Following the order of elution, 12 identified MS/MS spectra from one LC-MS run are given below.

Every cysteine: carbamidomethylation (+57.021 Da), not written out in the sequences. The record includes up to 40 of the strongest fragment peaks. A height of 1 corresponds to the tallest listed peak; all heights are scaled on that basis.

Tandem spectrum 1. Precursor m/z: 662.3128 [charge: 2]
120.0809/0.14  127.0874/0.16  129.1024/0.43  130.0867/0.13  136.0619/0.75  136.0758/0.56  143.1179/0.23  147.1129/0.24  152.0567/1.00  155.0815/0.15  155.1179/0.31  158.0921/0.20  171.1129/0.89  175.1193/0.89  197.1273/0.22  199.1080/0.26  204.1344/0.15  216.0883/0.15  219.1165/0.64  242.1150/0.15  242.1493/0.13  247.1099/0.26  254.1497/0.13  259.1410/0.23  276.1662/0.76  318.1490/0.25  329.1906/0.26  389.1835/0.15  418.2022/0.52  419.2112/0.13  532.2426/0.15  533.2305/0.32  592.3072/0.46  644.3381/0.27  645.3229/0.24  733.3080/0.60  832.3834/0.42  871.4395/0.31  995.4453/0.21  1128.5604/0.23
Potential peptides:
1. LGASYVAEN[Deamidated]NER	95%
Modifications: deamidation on N9; Matched intensity: 38%; Source protein: Threonine--tRNA ligase (thrS, B4ETK6); Location: 493-504
Peak identities:
136.0758: imm. Y
143.1179: a2
158.0921: y1-NH3
171.1129: b2
175.1193: y1
242.1493: b3
418.2022: y3
533.2305: y4
644.3381: b7-H2O
733.3080: y6
832.3834: y7
995.4453: y8

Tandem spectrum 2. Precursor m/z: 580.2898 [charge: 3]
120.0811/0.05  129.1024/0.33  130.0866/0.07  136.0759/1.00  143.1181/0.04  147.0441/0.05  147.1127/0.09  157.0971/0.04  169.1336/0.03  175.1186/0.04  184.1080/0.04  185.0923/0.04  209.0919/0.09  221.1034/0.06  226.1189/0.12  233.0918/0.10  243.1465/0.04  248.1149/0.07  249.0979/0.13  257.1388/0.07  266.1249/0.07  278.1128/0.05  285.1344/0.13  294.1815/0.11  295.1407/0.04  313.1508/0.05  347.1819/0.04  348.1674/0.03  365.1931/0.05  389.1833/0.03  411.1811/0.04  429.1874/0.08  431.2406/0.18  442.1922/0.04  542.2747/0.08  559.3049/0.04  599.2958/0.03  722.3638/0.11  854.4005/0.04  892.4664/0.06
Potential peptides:
1. YNKPSQEGLYQHFK	99%
Modifications: none; Matched intensity: 74%; Source protein: 4-hydroxy-tetrahydrodipicolinate synthase (dapA, B4EY78); Location: 113-126
Peak identities:
120.0811: imm. F
129.1024: y1-H2O
130.0866: y1-NH3
136.0759: imm. Y
147.1127: y1
157.0971: PS-CO internal
185.0923: PS internal
243.1465: NK internal
257.1388: HF-CO internal
266.1249: QH internal
278.1128: b2
285.1344: HF internal
294.1815: y2
295.1407: PSQ-H2O internal
313.1508: PSQ internal
389.1833: b3-NH3
429.1874: YQH internal
431.2406: y3
442.1922: PSQE internal
542.2747: y4-NH3
559.3049: y4
722.3638: y5
892.4664: y7

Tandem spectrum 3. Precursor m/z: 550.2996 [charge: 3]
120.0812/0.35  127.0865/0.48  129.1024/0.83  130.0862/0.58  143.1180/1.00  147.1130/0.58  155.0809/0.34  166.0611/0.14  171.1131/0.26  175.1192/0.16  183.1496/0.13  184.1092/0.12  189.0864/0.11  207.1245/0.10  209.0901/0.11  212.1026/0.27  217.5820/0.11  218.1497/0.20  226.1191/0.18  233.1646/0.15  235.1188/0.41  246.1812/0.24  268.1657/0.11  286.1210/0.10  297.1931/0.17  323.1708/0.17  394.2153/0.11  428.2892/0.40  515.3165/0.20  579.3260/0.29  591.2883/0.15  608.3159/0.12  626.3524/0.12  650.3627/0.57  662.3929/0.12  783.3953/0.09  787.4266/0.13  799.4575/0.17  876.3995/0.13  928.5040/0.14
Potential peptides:
1. GPNKPGGIEHMATLVK	90%
Modifications: none; Matched intensity: 41%; Source protein: Secreted 5'-nucleotidase (PMI0047, B4F2Y3); Location: 48-63
Peak identities:
127.0865: a2
129.1024: y1-H2O
130.0862: y1-NH3
147.1130: y1
155.0809: b2
212.1026: PGG internal
246.1812: y2
591.2883: b7-NH3
608.3159: b7
662.3929: y6
787.4266: y15-H2O^2+
799.4575: y7
928.5040: y8

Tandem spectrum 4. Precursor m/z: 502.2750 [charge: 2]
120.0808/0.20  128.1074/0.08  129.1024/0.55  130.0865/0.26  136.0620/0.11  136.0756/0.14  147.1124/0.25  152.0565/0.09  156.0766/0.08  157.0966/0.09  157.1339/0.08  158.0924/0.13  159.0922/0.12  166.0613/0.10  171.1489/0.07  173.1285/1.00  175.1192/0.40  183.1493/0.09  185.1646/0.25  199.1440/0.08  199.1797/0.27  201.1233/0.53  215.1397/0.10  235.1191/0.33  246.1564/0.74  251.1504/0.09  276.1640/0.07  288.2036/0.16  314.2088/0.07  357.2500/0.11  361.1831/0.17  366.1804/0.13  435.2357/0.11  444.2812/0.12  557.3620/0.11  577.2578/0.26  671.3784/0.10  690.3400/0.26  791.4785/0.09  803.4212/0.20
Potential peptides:
1. SLLLTDDAR	99%
Modifications: none; Matched intensity: 47%; Source protein: Putrescine-binding periplasmic protein (potD, B4EYH9); Location: 161-169
Peak identities:
158.0924: y1-NH3
173.1285: a2
175.1192: y1
201.1233: b2
215.1397: LT internal
246.1564: y2
314.2088: b3
361.1831: y3
577.2578: y5
690.3400: y6
803.4212: y7

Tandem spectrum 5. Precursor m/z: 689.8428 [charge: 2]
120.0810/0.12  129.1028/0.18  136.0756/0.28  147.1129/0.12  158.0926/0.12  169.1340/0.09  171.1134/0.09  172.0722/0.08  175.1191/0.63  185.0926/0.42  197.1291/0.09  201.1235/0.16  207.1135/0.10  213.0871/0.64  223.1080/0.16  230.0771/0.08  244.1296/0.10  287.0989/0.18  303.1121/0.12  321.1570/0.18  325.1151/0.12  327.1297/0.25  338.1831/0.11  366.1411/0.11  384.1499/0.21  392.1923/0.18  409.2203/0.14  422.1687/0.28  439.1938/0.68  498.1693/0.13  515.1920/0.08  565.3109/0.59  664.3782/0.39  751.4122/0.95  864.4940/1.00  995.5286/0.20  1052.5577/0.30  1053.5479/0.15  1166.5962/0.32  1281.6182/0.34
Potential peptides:
1. PDNGMLSVGVAYR	99%
Modifications: none; Matched intensity: 80%; Source protein: Outer membrane protein A (ompA, B4EVD6); Location: 192-204
Peak identities:
136.0756: imm. Y
158.0926: y1-NH3
171.1134: VA internal
172.0722: NG internal
175.1191: y1
185.0926: a2
201.1235: LS internal
213.0871: b2
230.0771: DN internal
244.1296: SVG internal
287.0989: DNG internal
303.1121: NGM internal
321.1570: y2-NH3
327.1297: b3
338.1831: y2
366.1411: b4-H2O
384.1499: b4
392.1923: y3-NH3
409.2203: y3
498.1693: b5-NH3
515.1920: b5
565.3109: y5
664.3782: y6
751.4122: y7
864.4940: y8
995.5286: y9
1052.5577: y10
1166.5962: y11
1281.6182: y12

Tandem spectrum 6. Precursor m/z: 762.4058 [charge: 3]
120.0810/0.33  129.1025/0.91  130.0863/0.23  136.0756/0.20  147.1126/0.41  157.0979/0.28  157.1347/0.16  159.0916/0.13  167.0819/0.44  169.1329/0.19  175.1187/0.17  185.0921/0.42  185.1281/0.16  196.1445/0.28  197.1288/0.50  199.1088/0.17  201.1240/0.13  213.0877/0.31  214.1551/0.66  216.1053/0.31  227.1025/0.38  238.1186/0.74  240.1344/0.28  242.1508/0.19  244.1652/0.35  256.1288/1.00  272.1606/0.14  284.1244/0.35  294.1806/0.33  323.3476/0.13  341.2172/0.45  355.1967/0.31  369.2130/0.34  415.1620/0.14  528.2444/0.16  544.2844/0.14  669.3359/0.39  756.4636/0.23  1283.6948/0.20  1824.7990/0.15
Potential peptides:
1. PSAIVPEKPGM[Oxidation]VWQDQLVFK	85%
2. another sequence or form	15%
Modifications: oxidation on M11; Matched intensity: 68%
Peak identities:
120.0810: imm. F
129.1025: y1-H2O
130.0863: y1-NH3
147.1126: y1
157.0979: a2
157.1347: AI-CO internal
159.0916: imm. W
167.0819: b2-H2O
185.0921: b2
185.1281: AI internal
197.1288: y3^2+
199.1088: PE-CO internal
214.1551: QL-CO internal
227.1025: PE internal
238.1186: b3-H2O
242.1508: QL internal
256.1288: b3
272.1606: SAI internal
294.1806: y2
341.2172: a4
355.1967: PEK internal
369.2130: b4

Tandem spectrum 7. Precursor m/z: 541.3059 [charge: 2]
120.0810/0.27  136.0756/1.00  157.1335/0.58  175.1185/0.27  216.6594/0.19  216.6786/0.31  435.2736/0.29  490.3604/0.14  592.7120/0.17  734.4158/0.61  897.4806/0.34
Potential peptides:
1. ALYGIEFLR	99%
Modifications: none; Matched intensity: 81%; Source protein: Formate acetyltransferase (pflB, B4EV98); Location: 186-194
Peak identities:
120.0810: imm. F
136.0756: imm. Y
157.1335: a2
175.1185: y1
435.2736: y3
734.4158: y6
897.4806: y7

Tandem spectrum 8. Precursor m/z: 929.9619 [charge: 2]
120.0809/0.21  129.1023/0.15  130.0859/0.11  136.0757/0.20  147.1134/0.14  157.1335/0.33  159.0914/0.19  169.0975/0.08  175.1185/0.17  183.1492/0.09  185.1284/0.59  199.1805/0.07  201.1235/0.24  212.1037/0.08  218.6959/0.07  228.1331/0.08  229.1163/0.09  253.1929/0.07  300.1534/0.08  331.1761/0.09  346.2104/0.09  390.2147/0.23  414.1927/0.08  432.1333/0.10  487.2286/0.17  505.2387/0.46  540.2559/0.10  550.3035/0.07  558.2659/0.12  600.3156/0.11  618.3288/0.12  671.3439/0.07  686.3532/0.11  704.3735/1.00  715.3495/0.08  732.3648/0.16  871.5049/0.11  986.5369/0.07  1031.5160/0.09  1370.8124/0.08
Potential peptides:
1. IALSDNDVADININ[Deamidated]GWK	90%
Modifications: deamidation on N14; Matched intensity: 46%; Source protein: Chaperone protein HscA (hscA, B4EZU4); Location: 276-292
Peak identities:
129.1023: y1-H2O
130.0859: y1-NH3
147.1134: y1
157.1335: a2
159.0914: imm. W
185.1284: b2
300.1534: ADI internal
390.2147: y3
432.1333: SDND internal
487.2286: y4-H2O
505.2387: y4
618.3288: y5
715.3495: y6-NH3
732.3648: y6
1031.5160: y9

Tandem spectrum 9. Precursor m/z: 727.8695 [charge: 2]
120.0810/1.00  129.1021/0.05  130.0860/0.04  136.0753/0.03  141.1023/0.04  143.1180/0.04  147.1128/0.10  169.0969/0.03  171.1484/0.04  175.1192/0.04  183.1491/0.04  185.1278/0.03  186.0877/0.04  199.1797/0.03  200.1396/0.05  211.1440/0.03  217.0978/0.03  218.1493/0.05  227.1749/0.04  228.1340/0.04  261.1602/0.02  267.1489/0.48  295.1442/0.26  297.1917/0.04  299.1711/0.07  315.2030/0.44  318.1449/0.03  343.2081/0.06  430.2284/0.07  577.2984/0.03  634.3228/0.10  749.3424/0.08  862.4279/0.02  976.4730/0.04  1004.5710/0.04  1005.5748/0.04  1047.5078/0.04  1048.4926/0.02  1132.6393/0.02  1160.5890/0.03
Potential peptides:
1. FFLANLN[Deamidated]GFDPAK	99%
Modifications: deamidation on N7; Matched intensity: 85%; Source protein: Isoleucine--tRNA ligase (ileS, B4F2T5); Location: 660-672
Peak identities:
120.0810: imm. F
129.1021: y1-H2O
130.0860: y1-NH3
141.1023: PA-CO internal
147.1128: y1
169.0969: PA internal
185.1278: LA internal
186.0877: AN internal
200.1396: y2-H2O
218.1493: y2
228.1340: NL internal
261.1602: FL internal
267.1489: a2
295.1442: b2
297.1917: y3-H2O
299.1711: LAN internal
315.2030: y3
430.2284: y4
577.2984: y5
634.3228: y6
749.3424: y7
862.4279: y8
976.4730: y9
1047.5078: y10
1160.5890: y11

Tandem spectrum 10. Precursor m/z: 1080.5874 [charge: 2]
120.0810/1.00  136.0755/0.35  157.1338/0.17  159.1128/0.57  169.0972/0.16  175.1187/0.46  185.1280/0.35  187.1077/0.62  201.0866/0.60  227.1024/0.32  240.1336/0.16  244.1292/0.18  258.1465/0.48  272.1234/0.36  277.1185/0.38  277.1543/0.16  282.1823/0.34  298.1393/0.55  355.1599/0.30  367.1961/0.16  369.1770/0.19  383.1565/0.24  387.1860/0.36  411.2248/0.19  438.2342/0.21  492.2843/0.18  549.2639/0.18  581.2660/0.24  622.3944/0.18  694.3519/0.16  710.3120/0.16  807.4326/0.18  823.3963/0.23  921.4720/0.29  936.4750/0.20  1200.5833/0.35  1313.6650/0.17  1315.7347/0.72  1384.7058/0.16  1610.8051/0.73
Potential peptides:
1. LAFEN[Deamidated]GVIPALLNLQQAGYK	90%
Modifications: deamidation on N5; Matched intensity: 36%; Source protein: Histidine biosynthesis bifunctional protein HisB (hisB, B4ET01); Location: 30-49
Peak identities:
120.0810: imm. F
136.0755: imm. Y
157.1338: a2
185.1280: b2
272.1234: N[Deamidated]GV internal
282.1823: IPA internal
367.1961: y3
438.2342: y4
549.2639: y5-NH3
622.3944: PALLNL internal
694.3519: y6
807.4326: y7
921.4720: y8
1315.7347: y12

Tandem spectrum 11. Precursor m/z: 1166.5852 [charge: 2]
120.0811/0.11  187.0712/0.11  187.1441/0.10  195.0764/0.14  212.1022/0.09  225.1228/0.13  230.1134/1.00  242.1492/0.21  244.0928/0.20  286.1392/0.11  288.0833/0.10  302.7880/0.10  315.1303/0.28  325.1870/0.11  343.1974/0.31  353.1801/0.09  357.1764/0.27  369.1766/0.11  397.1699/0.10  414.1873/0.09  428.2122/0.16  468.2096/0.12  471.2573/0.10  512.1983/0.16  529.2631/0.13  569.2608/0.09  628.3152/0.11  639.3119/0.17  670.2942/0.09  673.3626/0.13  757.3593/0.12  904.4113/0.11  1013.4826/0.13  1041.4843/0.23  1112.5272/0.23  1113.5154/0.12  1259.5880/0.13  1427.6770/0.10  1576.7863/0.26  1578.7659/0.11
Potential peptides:
1. TQLQDAVPMTLGQEFHAFSVL	90%
Modifications: none; Matched intensity: 50%; Source protein: Aspartate ammonia-lyase (aspA, B4EXE5); Location: 190-210
Peak identities:
120.0811: imm. F
212.1022: b2-H2O
230.1134: b2
286.1392: DAV internal
315.1303: QDA internal
325.1870: b3-H2O
343.1974: b3
357.1764: LQD internal
428.2122: LQDA internal
471.2573: b4
569.2608: b5-NH3
628.3152: PMTLGQ internal
639.3119: b6-H2O
673.3626: y6
1576.7863: y14

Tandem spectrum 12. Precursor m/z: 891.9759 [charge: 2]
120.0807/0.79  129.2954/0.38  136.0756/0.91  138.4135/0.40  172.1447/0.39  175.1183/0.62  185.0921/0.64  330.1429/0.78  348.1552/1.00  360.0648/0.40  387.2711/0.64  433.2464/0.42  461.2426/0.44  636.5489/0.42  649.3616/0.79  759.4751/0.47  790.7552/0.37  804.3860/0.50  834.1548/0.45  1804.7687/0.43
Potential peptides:
1. PSYLFALVAGDFDVLR	85%
2. another sequence or form	15%
Modifications: none; Matched intensity: 67%; Source protein: Aminopeptidase N (pepN, B4EVC1); Location: 183-198
Peak identities:
120.0807: imm. F
136.0756: imm. Y
175.1183: y1
185.0921: b2
330.1429: b3-H2O
348.1552: b3
387.2711: y3
433.2464: a4
461.2426: b4
649.3616: y5
804.3860: y7-NH3

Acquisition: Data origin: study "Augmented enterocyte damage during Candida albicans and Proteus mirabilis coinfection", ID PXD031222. Organisms in this study: Candida albicans and Proteus mirabilis HI4320. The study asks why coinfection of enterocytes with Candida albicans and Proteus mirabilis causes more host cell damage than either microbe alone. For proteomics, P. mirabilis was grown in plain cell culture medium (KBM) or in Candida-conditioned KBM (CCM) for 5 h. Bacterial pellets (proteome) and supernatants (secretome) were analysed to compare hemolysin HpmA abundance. Recorded for this sample: strain: HI4320; medium: KBM cell culture medium; treatment: none (unconditioned medium); time: 5 h. Enzyme: trypsin. Analysis was carried out on Q Exactive HF.